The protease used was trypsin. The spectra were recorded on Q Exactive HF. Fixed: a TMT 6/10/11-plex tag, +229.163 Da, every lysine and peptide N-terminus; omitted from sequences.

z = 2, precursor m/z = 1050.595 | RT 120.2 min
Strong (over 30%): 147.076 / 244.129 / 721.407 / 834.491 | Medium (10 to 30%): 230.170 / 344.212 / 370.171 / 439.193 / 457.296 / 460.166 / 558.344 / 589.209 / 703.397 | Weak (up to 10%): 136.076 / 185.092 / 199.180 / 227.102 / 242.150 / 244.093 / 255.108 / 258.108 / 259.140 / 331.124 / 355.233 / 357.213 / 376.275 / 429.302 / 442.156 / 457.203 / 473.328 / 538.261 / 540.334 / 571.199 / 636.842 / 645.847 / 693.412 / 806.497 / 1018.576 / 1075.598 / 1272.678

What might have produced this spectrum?
NITYLPSGQSVLLQLPQ
P(correct): 0.99
Other possibilities: n/a

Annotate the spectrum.
834.491: b5
244.129: y2
721.407: b4
147.076: y1
558.344: b3
370.171: PSGQ internal
230.170: tag ion
457.296: b2
703.397: b4-18
344.212: b1
242.150: LQ internal
227.102: y2-17
693.412: a4
806.497: a5
357.213: y3
457.203: PSGQS internal
136.076: immonium Y
1018.576: b7
1272.678: b10-18
429.302: a2
185.092: PS internal
540.334: b3-18
1075.598: b8
355.233: LLQ internal